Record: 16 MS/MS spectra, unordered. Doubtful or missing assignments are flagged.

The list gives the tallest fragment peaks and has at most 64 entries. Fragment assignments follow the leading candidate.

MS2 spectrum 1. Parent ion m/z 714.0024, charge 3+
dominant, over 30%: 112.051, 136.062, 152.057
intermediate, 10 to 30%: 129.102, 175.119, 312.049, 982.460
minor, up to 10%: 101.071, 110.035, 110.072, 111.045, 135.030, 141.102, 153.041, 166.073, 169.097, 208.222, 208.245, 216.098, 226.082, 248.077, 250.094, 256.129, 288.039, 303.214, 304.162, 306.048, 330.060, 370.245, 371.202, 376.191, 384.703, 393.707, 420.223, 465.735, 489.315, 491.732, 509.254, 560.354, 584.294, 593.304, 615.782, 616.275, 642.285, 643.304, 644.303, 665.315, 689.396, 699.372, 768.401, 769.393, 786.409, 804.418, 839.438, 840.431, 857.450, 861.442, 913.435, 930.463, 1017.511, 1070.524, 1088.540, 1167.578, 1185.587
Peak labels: 175.119 y1 +R, 303.214 y2 +K, 489.315 y4 +SV, 560.354 y5 +A, 689.396 y6 +E, 804.418 y7 +D, 861.442 y8 +G, 642.285 y12++, 370.245 b3 +KLQ, 699.372 b6 +NTN, 786.409 b7 +S, 393.707 b7++, 857.450 b8 +A, 930.463 y9-H3PO4, 465.735 y9-H3PO4++, 509.254 y10-H3PO4++, 1088.540 y11-H3PO4, 1185.587 y12-H3PO4, 593.304 y12-H3PO4++, 768.401 b7-H2O, 769.393 b7-NH3, 384.703 b7-H2O++, 839.438 b8-H2O, 840.431 b8-NH3, 420.223 b8-H2O++, 256.129 int. SAP, 101.071 Imm-Q
First choice: KLQNTNSAPASS[Phospho]GDEASVKR - strong
Formula: C83H143N28O36P
Mass error: -4.8 ppm
Matched intensity: 20%
Bonds covered: 11 of 19
Residues whose order the peaks leave open: K1-Q3, N4-N6, P9-S12, S17-V18

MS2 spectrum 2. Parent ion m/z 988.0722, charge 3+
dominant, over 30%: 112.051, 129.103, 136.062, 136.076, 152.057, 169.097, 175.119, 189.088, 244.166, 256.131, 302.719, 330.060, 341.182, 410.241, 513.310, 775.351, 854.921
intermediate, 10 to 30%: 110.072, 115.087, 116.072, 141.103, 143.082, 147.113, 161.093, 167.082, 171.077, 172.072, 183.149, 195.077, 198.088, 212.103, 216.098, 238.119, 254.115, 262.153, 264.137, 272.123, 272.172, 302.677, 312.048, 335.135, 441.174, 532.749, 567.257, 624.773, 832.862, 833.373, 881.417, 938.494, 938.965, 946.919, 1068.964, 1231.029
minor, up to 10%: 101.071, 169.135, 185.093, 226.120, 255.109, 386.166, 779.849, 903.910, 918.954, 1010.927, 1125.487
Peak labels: 175.119 y1 +R, 532.749 y9++, 189.088 b2 +TS, 567.257 y10-H3PO4++, 624.773 y11-H3PO4++, 775.351 y14-H3PO4++, 832.862 y15-H3PO4++, 946.919 y17-H3PO4++, 1125.487 y20-H3PO4++, 1231.029 y22-H3PO4++, 171.077 b2-H2O, 272.123 b3-H2O, 386.166 b4-H2O, 161.093 a2, 101.071 Imm-Q
First choice: TSTNPNNDQLDDLSTDS[Phospho]SEEMGAERR - weak; TSTNPNNDQLDDLSTDSS[Phospho]EEMGAERR - very weak

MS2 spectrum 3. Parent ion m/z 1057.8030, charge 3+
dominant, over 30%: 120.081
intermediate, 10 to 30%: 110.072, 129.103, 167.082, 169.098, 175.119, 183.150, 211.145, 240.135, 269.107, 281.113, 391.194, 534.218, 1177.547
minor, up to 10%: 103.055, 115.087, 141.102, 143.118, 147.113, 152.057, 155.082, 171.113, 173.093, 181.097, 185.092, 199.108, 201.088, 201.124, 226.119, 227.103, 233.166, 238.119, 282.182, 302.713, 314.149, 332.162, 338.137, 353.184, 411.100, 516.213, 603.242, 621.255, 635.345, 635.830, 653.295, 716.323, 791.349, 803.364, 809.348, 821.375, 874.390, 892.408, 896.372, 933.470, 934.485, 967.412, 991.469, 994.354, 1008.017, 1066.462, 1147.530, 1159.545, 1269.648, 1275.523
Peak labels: 175.119 y1 +R, 391.194 y3 +SE, 653.295 y5 +FD, 994.354 y8 +SSS[Phospho], 1275.523 y11 +PLA, 199.108 b2 +TP, 821.375 b8, 892.408 b9 +A, 991.469 b10 +V, 809.348 y7-H3PO4, 896.372 y8-H3PO4, 967.412 y9-H3PO4, 1177.547 y11-H3PO4, 181.097 b2-H2O, 803.364 b8-H2O, 874.390 b9-H2O, 171.113 a2, 155.082 int. AT-H2O, 167.082 int. PS-H2O, 173.093 int. AT, 183.150 int. LP-CO, 185.092 int. PS, 201.124 int. SL, 211.145 int. LP, 282.182 int. PLA, 314.149 int. PSF-H2O, 332.162 int. PSF, 534.218 int. PSFSD, 621.255 int. PSFSDS, 120.081 Imm-F
First choice: TPSFSDSVAVATPSFSDSLPLASSS[Phospho]FDSER - weak; TPSFSDSVAVATPSFSDSLPLASS[Phospho]SFDSER - very weak; TPSFSDSVAVATPSFSDSLPLAS[Phospho]SSFDSER - very weak

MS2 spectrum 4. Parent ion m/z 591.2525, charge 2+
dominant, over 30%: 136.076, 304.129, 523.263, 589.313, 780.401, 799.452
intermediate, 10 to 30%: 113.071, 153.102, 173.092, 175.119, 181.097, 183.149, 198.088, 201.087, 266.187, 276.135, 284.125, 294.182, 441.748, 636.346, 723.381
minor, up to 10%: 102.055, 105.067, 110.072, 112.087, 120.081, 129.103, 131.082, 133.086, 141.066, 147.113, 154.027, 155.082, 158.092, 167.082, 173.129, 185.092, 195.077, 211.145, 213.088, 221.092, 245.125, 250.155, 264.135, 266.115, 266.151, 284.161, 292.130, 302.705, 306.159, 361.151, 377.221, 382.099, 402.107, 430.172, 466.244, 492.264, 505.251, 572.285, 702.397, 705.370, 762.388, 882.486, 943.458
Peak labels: 175.119 y1 +R, 466.244 y4 +GFS, 523.263 y5 +G, 636.346 y6 +I, 723.381 y7 +S, 780.401 y8 +G, 943.458 y9 +Y, 402.107 b3 +S[Phospho]AY, 158.092 y1-NH3, 245.125 y2-NH3, 505.251 y5-H2O, 705.370 y7-H2O, 762.388 y8-H2O, 141.066 b2-H3PO4, 304.129 b3-H3PO4, 361.151 b4-H3PO4, 292.130 int. AYG, 112.087 Imm-R-NH3, 120.081 Imm-F, 136.076 Imm-Y
First choice: S[Phospho]AYGSIGGFSR - very strong
Formula: C48H73N14O19P
Mass error: -0.8 ppm
Matched intensity: 38%
Bonds covered: 7 of 10
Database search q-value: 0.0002
Residues whose order the peaks leave open: S1-A2, G8-S10

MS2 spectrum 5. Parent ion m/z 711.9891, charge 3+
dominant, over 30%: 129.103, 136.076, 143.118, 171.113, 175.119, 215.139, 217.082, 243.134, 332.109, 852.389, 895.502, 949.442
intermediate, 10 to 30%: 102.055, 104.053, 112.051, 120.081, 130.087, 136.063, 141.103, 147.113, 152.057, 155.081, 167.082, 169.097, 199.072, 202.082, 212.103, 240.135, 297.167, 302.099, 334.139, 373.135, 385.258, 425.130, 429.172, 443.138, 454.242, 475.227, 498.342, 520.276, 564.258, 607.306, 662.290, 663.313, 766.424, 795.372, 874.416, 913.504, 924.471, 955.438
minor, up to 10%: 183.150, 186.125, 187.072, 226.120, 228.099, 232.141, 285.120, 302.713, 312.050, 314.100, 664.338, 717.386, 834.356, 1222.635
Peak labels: 147.113 y1 +K, 520.276 y6, 607.306 y7 +S, 795.372 y9 +GM, 852.389 y10 +G, 949.442 y11 +P, 475.227 y11++, 129.103 y1-H2O, 130.087 y1-NH3, 228.099 b3-H2O, 202.082 int. SGG, 212.103 int. PGG, 104.053 Imm-M, 136.076 Imm-Y
First choice: TGSAT[Phospho]PLGSVAYPGGMSGGTGTK - weak; TGS[Phospho]ATPLGSVAYPGGMSGGTGTK - very weak; TGSATPLGS[Phospho]VAYPGGMSGGTGTK - very weak

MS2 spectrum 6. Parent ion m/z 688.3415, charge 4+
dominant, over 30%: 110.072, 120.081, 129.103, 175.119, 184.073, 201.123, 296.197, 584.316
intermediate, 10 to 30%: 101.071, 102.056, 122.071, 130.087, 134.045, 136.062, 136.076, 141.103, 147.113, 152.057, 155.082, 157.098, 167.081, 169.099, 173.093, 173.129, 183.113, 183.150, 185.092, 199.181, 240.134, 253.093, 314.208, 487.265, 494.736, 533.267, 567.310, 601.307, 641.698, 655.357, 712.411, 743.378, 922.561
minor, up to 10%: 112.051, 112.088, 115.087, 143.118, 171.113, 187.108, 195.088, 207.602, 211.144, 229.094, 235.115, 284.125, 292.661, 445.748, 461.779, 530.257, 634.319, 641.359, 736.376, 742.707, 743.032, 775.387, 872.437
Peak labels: 175.119 y1 +R, 487.265 y4 +PQS, 584.316 y5 +P, 292.661 y5++, 712.411 y6 +K, 922.561 y8 +PI, 461.779 y8++, 201.123 b2 +LS, 314.208 b3 +L, 183.113 b2-H2O, 296.197 b3-H2O, 173.129 a2, 101.071 Imm-Q, 102.056 Imm-E, 112.088 Imm-R-NH3, 120.081 Imm-F
First choice: LSLIPSEES[Phospho]PSKMDFSPIKPPQSR - weak; LSLIPSEESPSKMDFS[Phospho]PIKPPQSR - very weak; LSLIPSEESPS[Phospho]KMDFSPIKPPQSR - very weak; LSLIPS[Phospho]EESPSKMDFSPIKPPQSR - very weak

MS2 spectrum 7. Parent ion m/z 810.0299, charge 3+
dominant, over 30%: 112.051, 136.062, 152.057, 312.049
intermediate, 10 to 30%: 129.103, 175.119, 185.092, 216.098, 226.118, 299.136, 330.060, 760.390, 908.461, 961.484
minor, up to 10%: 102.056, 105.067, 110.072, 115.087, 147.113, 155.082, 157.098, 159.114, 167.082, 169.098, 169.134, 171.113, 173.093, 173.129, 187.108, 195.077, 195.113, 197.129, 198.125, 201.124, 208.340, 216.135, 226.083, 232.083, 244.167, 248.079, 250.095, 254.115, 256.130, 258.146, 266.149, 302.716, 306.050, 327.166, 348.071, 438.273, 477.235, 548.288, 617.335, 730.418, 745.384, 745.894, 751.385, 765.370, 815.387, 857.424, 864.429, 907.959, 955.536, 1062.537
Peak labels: 147.113 y1 +K, 864.429 y8, 961.484 y9 +P, 129.103 y1-H2O, 258.146 y2-H2O, 745.384 y7-H2O, 167.082 b2-H3PO4, 254.115 b3-H3PO4, 102.056 Imm-E
First choice: S[Phospho]PSPVSSTDNEASKPTESSLAEK - very weak; SPS[Phospho]PVSSTDNEASKPTESSLAEK - very weak; SPSPVSSTDNEAS[Phospho]KPTESSLAEK - very weak

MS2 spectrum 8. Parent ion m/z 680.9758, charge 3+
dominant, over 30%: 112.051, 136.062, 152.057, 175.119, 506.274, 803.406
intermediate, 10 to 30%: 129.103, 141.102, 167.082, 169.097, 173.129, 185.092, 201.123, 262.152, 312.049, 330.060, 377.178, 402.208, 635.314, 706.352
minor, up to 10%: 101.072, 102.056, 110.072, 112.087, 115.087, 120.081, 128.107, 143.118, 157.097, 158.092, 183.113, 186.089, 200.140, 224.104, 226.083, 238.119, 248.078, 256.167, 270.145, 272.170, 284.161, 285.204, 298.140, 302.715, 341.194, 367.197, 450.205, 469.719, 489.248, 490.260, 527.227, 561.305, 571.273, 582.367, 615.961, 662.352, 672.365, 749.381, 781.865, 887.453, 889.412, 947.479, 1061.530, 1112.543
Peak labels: 175.119 y1 +R, 506.274 y4 +PSF, 635.314 y5 +E, 706.352 y6 +A, 803.406 y7 +P, 402.208 y7++, 285.204 b2 +RK, 527.227 b9++, 158.092 y1-NH3, 489.248 y4-NH3, 298.140 int. PAE, 102.056 Imm-E, 112.087 Imm-R-NH3, 120.081 Imm-F
First choice: RKS[Phospho]TAENADNAPAEPSFR - weak; RKST[Phospho]AENADNAPAEPSFR - very weak

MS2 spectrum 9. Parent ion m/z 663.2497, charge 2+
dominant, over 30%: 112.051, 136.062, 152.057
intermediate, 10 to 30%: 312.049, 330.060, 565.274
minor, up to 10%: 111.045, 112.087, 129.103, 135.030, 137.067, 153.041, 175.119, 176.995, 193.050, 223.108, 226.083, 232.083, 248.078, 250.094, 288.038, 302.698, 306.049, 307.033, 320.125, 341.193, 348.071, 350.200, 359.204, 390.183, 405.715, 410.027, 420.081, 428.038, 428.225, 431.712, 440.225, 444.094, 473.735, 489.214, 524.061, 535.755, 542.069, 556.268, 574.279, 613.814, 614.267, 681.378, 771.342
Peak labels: 175.119 y1 +R, 359.204 y3 +PS, 390.183 y6++ +PRS[Phospho], 341.193 y3-H2O, 428.225 y4-H3PO4, 681.378 y6-H3PO4, 405.715 y7-H3PO4++, 489.214 y8-H3PO4++, 320.125 b3-H3PO4, 223.108 a2, 614.267 parent-H3PO4++, 112.087 Imm-R-NH3
First choice: SYS[Phospho]EPRS[Phospho]PSR - weak; S[Phospho]YSEPRS[Phospho]PSR - weak

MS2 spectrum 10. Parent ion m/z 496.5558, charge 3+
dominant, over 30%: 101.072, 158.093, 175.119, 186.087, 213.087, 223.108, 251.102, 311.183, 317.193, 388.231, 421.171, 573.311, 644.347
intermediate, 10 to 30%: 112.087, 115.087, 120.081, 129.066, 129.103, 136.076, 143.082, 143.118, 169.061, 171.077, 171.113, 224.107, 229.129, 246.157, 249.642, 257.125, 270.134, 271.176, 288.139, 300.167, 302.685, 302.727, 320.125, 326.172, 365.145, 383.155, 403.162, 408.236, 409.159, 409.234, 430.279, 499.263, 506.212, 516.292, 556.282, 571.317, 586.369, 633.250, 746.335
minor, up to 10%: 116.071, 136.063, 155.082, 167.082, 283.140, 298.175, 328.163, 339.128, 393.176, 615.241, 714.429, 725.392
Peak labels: 175.119 y1 +R, 246.157 y2 +A, 317.193 y3 +A, 388.231 y4 +A, 516.292 y5 +Q, 573.311 y6 +G, 644.347 y7 +A, 251.102 b2 +SY, 158.093 y1-NH3, 229.129 y2-NH3, 300.167 y3-NH3, 499.263 y5-NH3, 556.282 y6-NH3, 320.125 b3-H3PO4, 421.171 b4-H3PO4, 633.250 b6-H3PO4, 746.335 b7-H3PO4, 223.108 a2, 115.087 int. AA-CO, 129.066 int. AG, 143.082 int. AA, 186.087 int. GQ, 213.087 int. PD, 257.125 int. AGQ, 326.172 int. PDI, 328.163 int. AGQA, 101.072 Imm-Q, 112.087 Imm-R-NH3, 136.076 Imm-Y
First choice: SYS[Phospho]TPDIAGQAAAR - moderate; SYST[Phospho]PDIAGQAAAR - very weak

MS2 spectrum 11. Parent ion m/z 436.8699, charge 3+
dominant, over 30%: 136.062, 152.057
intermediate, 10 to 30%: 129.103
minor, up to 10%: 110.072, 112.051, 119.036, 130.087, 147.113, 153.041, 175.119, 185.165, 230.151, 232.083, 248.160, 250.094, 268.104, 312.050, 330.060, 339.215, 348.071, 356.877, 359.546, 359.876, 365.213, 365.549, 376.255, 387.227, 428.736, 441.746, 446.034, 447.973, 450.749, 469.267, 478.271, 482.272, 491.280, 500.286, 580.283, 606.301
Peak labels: 147.113 y1 +K, 248.160 y2 +T, 376.255 y3 +K, 491.280 y4 +D, 129.103 y1-H2O, 130.087 y1-NH3, 230.151 y2-H2O, 185.165 a2
First choice: LVRT[Phospho]TS[Phospho]DKTK - weak; LVRTT[Phospho]S[Phospho]DKTK - very weak; LVRT[Phospho]T[Phospho]SDKTK - very weak

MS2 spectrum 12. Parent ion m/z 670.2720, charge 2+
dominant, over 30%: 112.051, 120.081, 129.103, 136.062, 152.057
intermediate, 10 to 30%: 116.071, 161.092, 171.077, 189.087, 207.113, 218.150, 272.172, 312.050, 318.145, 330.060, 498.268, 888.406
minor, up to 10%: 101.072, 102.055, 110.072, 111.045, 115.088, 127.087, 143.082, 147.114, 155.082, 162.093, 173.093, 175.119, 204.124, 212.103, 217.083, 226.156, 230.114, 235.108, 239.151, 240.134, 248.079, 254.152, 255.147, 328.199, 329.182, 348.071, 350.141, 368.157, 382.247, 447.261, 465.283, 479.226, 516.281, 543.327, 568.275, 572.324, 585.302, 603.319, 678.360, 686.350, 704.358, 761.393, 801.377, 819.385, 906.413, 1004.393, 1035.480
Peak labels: 218.150 y2 +KA, 447.261 y4 +TQ, 1004.393 y9, 189.087 b2 +TS, 328.199 y3-H2O, 329.182 y3-NH3, 516.281 y5-H3PO4, 603.319 y6-H3PO4, 704.358 y7-H3PO4, 819.385 y8-H3PO4, 906.413 y9-H3PO4, 171.077 b2-H2O, 318.145 b3-H2O, 161.092 a2, 101.072 Imm-Q, 120.081 Imm-F
First choice: TSFSDTSS[Phospho]TQKA - weak; TSFSDTS[Phospho]STQKA - very weak; TSFSDT[Phospho]SSTQKA - very weak; TSFS[Phospho]DTSSTQKA - very weak

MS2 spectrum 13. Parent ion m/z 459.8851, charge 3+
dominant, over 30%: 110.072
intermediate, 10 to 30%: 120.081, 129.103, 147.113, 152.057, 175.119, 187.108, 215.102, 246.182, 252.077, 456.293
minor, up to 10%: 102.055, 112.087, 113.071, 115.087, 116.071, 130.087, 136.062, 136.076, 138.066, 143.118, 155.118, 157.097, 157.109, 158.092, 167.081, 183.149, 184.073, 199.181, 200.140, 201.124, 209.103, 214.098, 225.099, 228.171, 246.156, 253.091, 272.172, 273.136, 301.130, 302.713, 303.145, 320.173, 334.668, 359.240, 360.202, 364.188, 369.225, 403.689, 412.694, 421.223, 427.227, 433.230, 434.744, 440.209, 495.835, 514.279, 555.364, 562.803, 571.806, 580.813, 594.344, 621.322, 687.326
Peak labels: 175.119 y1 +R, 246.156 y2 +A, 359.240 y3 +I, 456.293 y4 +P, 301.130 b2 +HY, 334.668 b5++ +RPN, 157.109 y1-H2O, 158.092 y1-NH3, 303.145 y5-H2O++, 571.806 y10-H3PO4++, 440.209 b3-NH3, 273.136 a2, 427.227 parent-H3PO4+++, 320.173 int. YR, 110.072 Imm-H, 112.087 Imm-R-NH3, 136.076 Imm-Y
First choice: HYRPNSS[Phospho]PIAR - moderate; HYRPNS[Phospho]SPIAR - very weak

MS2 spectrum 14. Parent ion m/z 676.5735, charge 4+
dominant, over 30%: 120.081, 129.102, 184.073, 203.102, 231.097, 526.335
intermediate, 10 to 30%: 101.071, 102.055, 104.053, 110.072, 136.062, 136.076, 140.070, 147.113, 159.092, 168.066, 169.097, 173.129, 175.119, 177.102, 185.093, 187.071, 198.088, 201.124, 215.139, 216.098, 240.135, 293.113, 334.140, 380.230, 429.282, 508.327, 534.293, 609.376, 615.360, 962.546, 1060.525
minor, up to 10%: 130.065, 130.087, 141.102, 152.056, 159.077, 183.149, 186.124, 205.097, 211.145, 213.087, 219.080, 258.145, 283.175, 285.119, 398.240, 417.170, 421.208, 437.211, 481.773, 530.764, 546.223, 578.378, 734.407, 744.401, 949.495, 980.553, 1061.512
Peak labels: 147.113 y1 +K, 429.282 y4 +PGK, 526.335 y5 +P, 1060.525 y10, 530.764 y10++, 231.097 b2 +TE, 129.102 y1-H2O, 130.087 y1-NH3, 609.376 y6-H3PO4, 962.546 y10-H3PO4, 481.773 y10-H3PO4++, 213.087 b2-H2O, 546.223 b5-H2O, 203.102 a2, 141.102 int. PA-CO, 159.077 int. EG-CO, 169.097 int. PA, 173.129 int. SI-CO, 177.102 int. GF-CO, 183.149 int. LP-CO, 186.124 int. GK, 187.071 int. EG, 198.088 int. SQ-H2O, 201.124 int. SI, 205.097 int. GF, 211.145 int. LP, 216.098 int. SQ, 219.080 int. MS, 240.135 int. PAA, 258.145 int. EK, 283.175 int. PGK, 293.113 int. YE, 334.140 int. EGF, 380.230 int. PPGK, 421.208 int. YEK, 534.293 int. IYEK, 101.071 Imm-Q, 102.055 Imm-E, 104.053 Imm-M, 120.081 Imm-F, 136.076 Imm-Y
First choice: TEEGFMSQSIYEKLPAANT[Phospho]PPGKK - strong
Formula: C116H184N29O41PS
Mass error: -0.5 ppm
Matched intensity: 77%
Bonds covered: 5 of 23
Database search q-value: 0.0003
Residues whose order the peaks leave open: T1-E2, E3-L14, P15-T19, P21-K23

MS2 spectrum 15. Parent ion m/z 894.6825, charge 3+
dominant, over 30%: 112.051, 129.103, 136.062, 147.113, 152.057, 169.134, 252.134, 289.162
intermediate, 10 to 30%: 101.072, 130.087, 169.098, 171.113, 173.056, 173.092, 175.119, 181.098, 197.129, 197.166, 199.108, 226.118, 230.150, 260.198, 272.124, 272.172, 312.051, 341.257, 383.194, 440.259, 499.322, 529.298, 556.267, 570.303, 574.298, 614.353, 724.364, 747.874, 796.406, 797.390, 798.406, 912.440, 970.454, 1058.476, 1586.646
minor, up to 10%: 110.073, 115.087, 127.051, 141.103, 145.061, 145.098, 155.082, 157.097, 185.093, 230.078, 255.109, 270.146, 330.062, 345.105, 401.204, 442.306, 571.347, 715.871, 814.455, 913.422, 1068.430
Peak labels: 147.113 y1 +K, 260.198 y2 +I, 341.257 b3 +KVL, 442.306 b4 +T, 571.347 b5 +E, 129.103 y1-H2O, 130.087 y1-NH3, 499.322 y5-H3PO4, 614.353 y6-H3PO4, 1068.430 y10-H3PO4, 101.072 Imm-Q
First choice: KVLTEQEGDGDGDGDGDS[Phospho]DDGS[Phospho]IIK - strong
Formula: C100H162N28O54P2
Mass error: -0.4 ppm
Matched intensity: 22%
Bonds covered: 5 of 24
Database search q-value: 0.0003
Residues whose order the peaks leave open: K1-L3, Q6-I23

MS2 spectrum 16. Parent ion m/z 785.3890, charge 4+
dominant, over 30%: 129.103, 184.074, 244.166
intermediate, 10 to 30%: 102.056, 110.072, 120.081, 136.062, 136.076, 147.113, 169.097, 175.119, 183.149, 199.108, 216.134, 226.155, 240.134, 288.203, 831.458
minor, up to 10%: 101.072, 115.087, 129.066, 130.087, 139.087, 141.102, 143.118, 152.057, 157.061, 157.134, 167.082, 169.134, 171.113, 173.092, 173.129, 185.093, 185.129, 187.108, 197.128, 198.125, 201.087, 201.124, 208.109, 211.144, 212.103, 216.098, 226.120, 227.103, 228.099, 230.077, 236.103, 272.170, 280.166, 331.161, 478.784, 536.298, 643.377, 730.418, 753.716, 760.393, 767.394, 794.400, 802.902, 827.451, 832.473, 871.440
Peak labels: 147.113 y1 +K, 244.166 y2 +P, 643.377 y7, 831.458 y9 +TS, 216.134 b2 +SK, 331.161 b3 +D, 802.902 b14++, 129.103 y1-H2O, 130.087 y1-NH3, 226.155 y2-H2O, 198.125 b2-H2O, 199.108 b2-NH3, 240.134 int. PAA, 101.072 Imm-Q, 136.076 Imm-Y
First choice: SKDGDIQRPQTSKYPAASS[Phospho]PITSGTAGLPK - weak; SKDGDIQRPQTSKYPAAS[Phospho]SPITSGTAGLPK - very weak

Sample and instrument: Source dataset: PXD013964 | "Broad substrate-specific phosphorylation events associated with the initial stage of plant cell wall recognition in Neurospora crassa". The origin of the sample is Neurospora crassa. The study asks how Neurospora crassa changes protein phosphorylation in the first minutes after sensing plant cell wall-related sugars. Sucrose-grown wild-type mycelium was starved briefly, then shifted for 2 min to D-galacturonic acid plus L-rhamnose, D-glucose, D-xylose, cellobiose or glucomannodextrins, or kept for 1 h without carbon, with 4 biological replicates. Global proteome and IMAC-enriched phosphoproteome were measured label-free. The peptides result from digestion with trypsin. The experiment used Q Exactive as its mass spectrometer.